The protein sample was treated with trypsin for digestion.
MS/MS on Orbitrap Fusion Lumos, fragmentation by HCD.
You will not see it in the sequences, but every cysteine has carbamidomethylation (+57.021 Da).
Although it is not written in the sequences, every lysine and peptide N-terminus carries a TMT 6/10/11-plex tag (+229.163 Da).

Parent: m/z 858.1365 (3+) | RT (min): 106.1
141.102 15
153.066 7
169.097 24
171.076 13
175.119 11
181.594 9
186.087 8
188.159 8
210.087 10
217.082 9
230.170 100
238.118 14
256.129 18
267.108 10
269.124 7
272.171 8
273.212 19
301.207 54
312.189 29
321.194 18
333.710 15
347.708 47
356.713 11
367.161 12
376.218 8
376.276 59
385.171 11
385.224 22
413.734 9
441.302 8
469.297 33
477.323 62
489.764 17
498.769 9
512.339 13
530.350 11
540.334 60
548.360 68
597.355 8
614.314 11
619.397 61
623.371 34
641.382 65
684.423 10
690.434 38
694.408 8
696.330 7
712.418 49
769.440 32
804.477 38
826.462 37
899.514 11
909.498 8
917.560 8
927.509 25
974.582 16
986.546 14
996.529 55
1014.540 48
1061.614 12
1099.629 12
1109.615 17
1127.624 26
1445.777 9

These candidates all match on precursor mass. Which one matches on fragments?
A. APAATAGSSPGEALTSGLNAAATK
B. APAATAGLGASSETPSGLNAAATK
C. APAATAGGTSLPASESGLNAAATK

It's C: APAATAGGTSLPASESGLNAAATK. The number of matched b and y ions is 15 for A, 15 for B and 20 for C.

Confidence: 99%
Interpreted peaks:
230.170 whole tag
548.360 y3
641.382 b5
477.323 y2
619.397 y4
540.334 b4
376.276 y1
996.529 b10-H2O
301.207 b1
712.418 b6
1014.540 b10
690.434 y5
804.477 y6
826.462 b8
623.371 b5-H2O
469.297 b3
769.440 b7
1127.624 b11
927.509 b9
169.097 int(PA)
273.212 a1
256.129 int(PAS)
1109.615 b11-H2O
974.582 y8
141.102 int(PA-CO)
238.118 int(PAS-H2O)
986.546 a10
512.339 a4
1099.629 a11
1061.614 y9
899.514 a9
385.171 int(PASE)
530.350 y3-H2O
684.423 a6
1445.777 y13
217.082 int(SE)
441.302 a3
917.560 y7
909.498 b9-H2O
186.087 int(NA)
694.408 b6-H2O